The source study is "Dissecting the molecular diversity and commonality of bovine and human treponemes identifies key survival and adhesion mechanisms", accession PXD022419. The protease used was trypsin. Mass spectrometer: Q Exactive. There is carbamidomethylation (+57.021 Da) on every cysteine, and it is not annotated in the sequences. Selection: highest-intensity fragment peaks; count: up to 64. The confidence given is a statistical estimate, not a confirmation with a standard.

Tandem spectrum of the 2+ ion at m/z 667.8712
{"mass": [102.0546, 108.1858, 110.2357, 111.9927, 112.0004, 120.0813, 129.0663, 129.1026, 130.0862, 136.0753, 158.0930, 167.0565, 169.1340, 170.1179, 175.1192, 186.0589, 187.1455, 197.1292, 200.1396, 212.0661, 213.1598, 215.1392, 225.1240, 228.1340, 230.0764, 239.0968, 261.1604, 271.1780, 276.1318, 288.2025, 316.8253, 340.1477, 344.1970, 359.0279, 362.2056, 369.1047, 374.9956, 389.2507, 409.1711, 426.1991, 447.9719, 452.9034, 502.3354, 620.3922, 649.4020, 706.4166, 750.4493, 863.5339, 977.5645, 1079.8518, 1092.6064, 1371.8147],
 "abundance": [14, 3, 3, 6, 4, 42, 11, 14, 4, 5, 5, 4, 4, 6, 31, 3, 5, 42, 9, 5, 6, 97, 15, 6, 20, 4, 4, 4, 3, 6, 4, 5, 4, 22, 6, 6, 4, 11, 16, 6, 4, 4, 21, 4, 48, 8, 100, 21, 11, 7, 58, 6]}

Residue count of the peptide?
Number of residues: 11.

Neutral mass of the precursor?
The m/z less the proton mass (1.00728), all multiplied by 2, is 1333.728 Da.

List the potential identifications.
EIDNLTFLTLR (99%)

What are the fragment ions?
750.4493 y6, 215.1392 a2, 1092.6064 y9, 649.4020 y5, 120.0813 F immonium, 175.1192 y1, 863.5339 y7, 502.3354 y4, 230.0764 internal DN, 225.1240 b2-18, 102.0546 a1, 389.2507 y3, 200.1396 internal NL-28, 228.1340 internal NL, 288.2025 y2, 362.2056 internal LTF, 340.1477 b3-18, 158.0930 y1-17, 271.1780 y2-17, 261.1604 internal FL, 344.1970 internal LTF-18

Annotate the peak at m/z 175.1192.
The peak at m/z 175.1192 is assigned to y1, which represents the last residue (R), charge 1+.

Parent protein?
V-type ATPase 116 kDa subunit (TPE_1523, S6A038, Treponema pedis), residues 130 to 140.